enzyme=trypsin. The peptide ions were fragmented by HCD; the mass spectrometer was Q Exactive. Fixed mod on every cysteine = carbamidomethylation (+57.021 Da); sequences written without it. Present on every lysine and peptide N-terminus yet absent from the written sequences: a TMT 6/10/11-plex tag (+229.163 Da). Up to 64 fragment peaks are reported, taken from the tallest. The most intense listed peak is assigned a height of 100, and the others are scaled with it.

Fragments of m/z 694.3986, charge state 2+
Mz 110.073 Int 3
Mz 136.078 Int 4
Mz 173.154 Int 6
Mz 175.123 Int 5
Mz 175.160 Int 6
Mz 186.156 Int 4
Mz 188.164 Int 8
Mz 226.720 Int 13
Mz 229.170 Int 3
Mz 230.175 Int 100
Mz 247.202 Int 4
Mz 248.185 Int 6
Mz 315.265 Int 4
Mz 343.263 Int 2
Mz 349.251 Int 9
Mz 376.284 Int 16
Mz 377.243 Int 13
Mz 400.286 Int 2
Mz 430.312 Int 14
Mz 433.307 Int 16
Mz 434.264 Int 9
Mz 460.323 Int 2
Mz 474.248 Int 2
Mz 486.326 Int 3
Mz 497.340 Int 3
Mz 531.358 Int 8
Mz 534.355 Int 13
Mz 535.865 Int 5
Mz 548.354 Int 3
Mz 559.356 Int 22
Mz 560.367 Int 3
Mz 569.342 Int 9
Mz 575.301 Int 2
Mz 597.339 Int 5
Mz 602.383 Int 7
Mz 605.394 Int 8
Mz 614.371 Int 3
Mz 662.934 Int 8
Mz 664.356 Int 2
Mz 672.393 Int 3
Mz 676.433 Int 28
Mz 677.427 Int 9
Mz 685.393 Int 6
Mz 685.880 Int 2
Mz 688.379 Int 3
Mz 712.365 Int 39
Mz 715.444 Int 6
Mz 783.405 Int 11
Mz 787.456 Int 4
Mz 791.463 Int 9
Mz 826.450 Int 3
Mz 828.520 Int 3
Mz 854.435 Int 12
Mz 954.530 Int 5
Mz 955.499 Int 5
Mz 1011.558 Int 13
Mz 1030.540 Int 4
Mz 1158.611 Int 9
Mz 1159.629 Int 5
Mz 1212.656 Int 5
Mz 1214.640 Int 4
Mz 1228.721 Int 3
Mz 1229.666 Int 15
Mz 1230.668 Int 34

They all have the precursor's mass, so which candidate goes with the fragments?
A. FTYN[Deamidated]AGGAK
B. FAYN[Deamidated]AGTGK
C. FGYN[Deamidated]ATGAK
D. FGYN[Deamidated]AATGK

Answer: D
b and y ions matched in the spectrum: 3 for A, 7 for B, 11 for C and 15 for D.

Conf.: 99%
Ion assignments: 376.284 y1 | 433.307 y2 | 534.355 y3 | 605.394 y4 | 676.433 y5 | 791.463 y6 | 954.530 y7 | 1011.558 y8 | 377.243 b1 | 434.264 b2 | 597.339 b3 | 712.365 b4 | 783.405 b5 | 854.435 b6 | 955.499 b7 | 349.251 a1 | 569.342 a3 | 826.450 a6 | 685.393 prec-H2O++ | 685.880 prec-NH3++ | 136.078 imm. Y | 230.175 cleaved tag | 677.427 y5 iso1